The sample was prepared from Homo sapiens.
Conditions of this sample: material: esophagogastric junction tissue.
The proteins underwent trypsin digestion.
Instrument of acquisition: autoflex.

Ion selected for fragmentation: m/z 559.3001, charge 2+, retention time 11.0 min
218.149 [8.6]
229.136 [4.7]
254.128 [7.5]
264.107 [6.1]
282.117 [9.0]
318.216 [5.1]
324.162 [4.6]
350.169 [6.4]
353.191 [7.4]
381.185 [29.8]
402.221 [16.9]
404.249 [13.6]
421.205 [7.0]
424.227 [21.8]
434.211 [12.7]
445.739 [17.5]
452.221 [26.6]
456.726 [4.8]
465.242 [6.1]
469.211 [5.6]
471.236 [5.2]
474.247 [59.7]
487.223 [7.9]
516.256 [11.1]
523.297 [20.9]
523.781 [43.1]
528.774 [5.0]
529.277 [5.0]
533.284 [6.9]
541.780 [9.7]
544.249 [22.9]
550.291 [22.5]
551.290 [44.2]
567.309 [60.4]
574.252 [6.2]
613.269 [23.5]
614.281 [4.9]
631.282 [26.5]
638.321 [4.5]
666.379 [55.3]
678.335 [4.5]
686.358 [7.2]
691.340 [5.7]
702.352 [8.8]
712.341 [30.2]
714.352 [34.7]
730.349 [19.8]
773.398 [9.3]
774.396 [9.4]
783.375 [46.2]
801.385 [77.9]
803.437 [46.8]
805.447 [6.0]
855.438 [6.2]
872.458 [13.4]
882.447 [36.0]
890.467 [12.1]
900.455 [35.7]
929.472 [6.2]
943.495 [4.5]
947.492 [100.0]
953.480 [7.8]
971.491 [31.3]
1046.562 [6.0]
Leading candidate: AVGSHVYSVAK (99%)
Modified residues: none; Elemental formula: C50H80N14O15; Theoretical neutral mass: 1116.5928 Da; Mass error: -6.4 ppm; Explained intensity: 78%; Bonds covered: 10 of 10; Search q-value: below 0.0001; From protein: Phosphoglucomutase-like protein 5 (PGM5, Q15124); Cleavage: one end was not made by the enzyme; Stretches of unproven order: none
Peak identities: 218.149: y2 | 404.249: y4 | 567.309: y5 | 666.379: y6 | 803.437: y7 | 402.221: y7(2+) | 890.467: y8 | 445.739: y8(2+) | 947.492: y9 | 474.247: y9(2+) | 1046.562: y10 | 523.781: y10(2+) | 452.221: b5 | 551.290: b6 | 714.352: b7 | 801.385: b8 | 900.455: b9 | 971.491: b10 | 872.458: y8-H2O | 929.472: y9-H2O | 465.242: y9-H2O(2+) | 434.211: b5-H2O | 533.284: b6-H2O | 783.375: b8-H2O | 882.447: b9-H2O | 953.480: b10-H2O | 424.227: a5 | 523.297: a6 | 686.358: a7 | 943.495: a10 | 550.291: precursor-H2O(2+) | 264.107: internal GSH-H2O | 282.117: internal GSH | 324.162: internal SHV | 350.169: internal VYS | 381.185: internal VGSH | 421.205: internal YSVA